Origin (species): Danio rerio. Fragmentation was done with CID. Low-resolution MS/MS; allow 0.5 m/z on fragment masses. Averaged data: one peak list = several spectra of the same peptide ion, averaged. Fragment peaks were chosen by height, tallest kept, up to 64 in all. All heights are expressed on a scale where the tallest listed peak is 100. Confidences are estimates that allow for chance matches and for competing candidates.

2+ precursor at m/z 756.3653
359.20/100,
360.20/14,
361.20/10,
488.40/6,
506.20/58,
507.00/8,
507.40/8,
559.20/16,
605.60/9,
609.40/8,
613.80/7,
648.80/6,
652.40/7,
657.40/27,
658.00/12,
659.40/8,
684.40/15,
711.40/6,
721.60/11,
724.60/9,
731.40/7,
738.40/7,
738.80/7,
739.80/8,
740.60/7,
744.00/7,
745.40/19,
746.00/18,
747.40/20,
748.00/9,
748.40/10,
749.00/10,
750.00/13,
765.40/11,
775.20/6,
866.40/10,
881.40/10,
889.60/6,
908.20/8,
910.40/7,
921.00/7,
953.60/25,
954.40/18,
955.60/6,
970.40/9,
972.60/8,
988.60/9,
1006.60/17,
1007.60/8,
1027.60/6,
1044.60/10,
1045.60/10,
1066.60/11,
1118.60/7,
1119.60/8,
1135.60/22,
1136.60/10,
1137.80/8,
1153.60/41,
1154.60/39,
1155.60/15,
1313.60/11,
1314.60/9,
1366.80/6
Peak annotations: 359.20 -> y3 | 506.20 -> y4 | 765.40 -> y6 | 866.40 -> y7 | 953.60 -> y8 | 1066.60 -> y9 | 613.80 -> y10 2+ | 1313.60 -> y11 | 657.40 -> y11 2+ | 559.20 -> b5 | 1006.60 -> b9 | 1153.60 -> b10 | 488.40 -> y4-H2O | 1135.60 -> b10-H2O | 360.20 -> y3 isotope | 954.40 -> y8 isotope | 1007.60 -> b9 isotope | 1136.60 -> b10-H2O isotope | 1314.60 -> y11 isotope
Proposed sequence: VVSC(cam)LSTC(cam)VFPDK
Confidence in the match: 99%
Modified residues: carbamidomethylation on C4 and carbamidomethylation on C8
Explained intensity: 49%
Backbone bonds with an ion: 8 of 12
Residues the ladder does not order: C8-V9, P11-K13